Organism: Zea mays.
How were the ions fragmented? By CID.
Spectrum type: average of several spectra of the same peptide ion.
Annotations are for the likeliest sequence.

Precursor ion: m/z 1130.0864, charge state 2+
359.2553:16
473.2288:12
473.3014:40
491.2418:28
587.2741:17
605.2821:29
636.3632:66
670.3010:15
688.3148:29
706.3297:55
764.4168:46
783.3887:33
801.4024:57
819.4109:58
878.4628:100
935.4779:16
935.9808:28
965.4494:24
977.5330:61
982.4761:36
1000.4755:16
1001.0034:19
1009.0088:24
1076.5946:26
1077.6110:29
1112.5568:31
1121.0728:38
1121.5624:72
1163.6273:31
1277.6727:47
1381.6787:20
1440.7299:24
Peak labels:
| m/z | ion |
|---|---|
| 878.4628 | y7 |
| 1121.5624 | precursor-NH3++ |
| 636.3632 | y5 |
| 977.5330 | y8 |
| 819.4109 | b7 |
| 801.4024 | b7-H2O |
| 706.3297 | b6 |
| 1277.6727 | y11 |
| 764.4168 | y6 |
| 473.3014 | y4 |
| 1121.0728 | precursor-H2O++ |
| 982.4761 | b8 |
| 1163.6273 | y10 |
| 1077.6110 | y9 iso1 |
| 688.3148 | b6-H2O |
| 605.2821 | b5 |
| 491.2418 | b4 |
| 935.9808 | y16++ iso1 |
| 1076.5946 | y9 |
| 1009.0088 | y17++ |
| 965.4494 | b8-NH3 |
| 1440.7299 | y12 |
| 1381.6787 | b12 |
| 587.2741 | b5-H2O |
| 359.2553 | y3 |
| 935.4779 | y16++ |
| 473.2288 | b4-H2O |
Suggested sequence: ELFTNTLYNSVVNQYNVLK
Estimated confidence: near certain
Mods: none
Monoisotopic mass: 2258.1583 Da
Order taken from the database: E1-L2, V17-K19